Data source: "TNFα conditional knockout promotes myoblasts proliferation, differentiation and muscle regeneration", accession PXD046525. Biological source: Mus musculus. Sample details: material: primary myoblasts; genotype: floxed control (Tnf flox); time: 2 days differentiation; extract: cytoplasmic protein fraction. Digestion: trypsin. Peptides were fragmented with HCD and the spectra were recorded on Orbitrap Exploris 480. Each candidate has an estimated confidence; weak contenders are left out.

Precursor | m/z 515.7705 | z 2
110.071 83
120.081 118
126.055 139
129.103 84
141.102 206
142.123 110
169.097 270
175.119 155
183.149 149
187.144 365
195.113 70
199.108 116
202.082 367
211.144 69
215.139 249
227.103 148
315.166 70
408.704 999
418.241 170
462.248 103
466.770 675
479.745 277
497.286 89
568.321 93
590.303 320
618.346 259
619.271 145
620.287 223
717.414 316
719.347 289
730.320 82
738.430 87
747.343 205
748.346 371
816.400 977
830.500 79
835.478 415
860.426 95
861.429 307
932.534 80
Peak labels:
ion	m/z
y1	175.119
a2	187.144
b2	215.139
y6^2	408.704
y3	462.248
y4	590.303
y5	719.347
y6	816.400
Best candidate: LTPEQWTR
Probability correct: 99%
Calculated monoisotopic mass: 1029.5243 Da
Intensity explained: 37%
Backbone bonds with an ion: 5 of 7
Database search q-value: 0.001
Protein match: BolA-like protein 2 (Bola2, Q8BGS2)
Location: 75-82
Protein's organism: Mus musculus
Residues whose order the peaks leave open: L1-T2, W6-T7